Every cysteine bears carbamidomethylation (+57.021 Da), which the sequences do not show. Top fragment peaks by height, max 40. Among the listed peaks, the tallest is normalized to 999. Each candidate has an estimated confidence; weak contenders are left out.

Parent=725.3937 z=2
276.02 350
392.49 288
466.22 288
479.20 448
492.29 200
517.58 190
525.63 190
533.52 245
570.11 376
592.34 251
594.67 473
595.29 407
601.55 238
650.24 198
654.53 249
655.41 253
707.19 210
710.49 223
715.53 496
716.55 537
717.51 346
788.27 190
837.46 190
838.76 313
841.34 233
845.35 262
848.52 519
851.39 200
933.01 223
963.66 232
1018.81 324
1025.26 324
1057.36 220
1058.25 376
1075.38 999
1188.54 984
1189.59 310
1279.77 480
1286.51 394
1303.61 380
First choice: YPNVDARLFIGGK, probability 50%; LM[Oxidation]KNLTQSEQLK at M+1, probability 5%; something unlisted, probability 45%
Neutral mass: 1448.773 Da
Peak labels (top candidate):
595.29  y11^2+ or b10^2+
716.55  p-18^2+
1075.38  y10
1189.59  y11 or b10
1286.51  y12
1303.61  b12

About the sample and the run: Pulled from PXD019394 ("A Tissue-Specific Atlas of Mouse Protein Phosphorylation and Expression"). The biological material was derived from Mus musculus. Cleaved with trypsin. Fragmentation: CID; instrument: LTQ Orbitrap. Fragment tolerance: 0.5 m/z.